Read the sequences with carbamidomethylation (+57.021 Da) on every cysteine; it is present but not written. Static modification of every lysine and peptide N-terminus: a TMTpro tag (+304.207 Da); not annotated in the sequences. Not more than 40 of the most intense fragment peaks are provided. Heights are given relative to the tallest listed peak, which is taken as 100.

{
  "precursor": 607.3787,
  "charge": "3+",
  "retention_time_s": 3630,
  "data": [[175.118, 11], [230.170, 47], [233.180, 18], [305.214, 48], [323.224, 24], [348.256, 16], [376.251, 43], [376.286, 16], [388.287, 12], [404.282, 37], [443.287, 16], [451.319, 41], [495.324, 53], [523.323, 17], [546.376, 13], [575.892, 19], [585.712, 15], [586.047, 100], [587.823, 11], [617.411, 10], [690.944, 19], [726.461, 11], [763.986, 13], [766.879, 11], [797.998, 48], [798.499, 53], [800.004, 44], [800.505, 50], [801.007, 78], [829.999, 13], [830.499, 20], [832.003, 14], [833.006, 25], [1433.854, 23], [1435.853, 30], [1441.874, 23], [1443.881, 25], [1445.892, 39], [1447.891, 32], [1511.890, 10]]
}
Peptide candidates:
1) AFM(ox)GPLKK (firm)
Molecular formula: C66[13C]21H145N13[15N]6O19S
Precursor error: -3.8 ppm
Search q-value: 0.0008
Source protein: Large ribosomal subunit protein uL3 (RPL3, P39023)
Species: Homo sapiens
Precursor neutral mass: 1819.114 Da
Labelled peaks:
| m/z | ion |
|---|---|
| 586.047 | parent-CH4SO^3 |
| 495.324 | a2 |
| 305.214 | tag ion |
| 376.251 | b1 |
| 451.319 | y1 |
| 575.892 | y5^2 |
| 523.323 | b2 |
| 348.256 | a1 |

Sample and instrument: The origin of the sample is Homo sapiens. Enzyme used for proteolysis: trypsin. Run on Orbitrap Exploris 480, fragmented with HCD.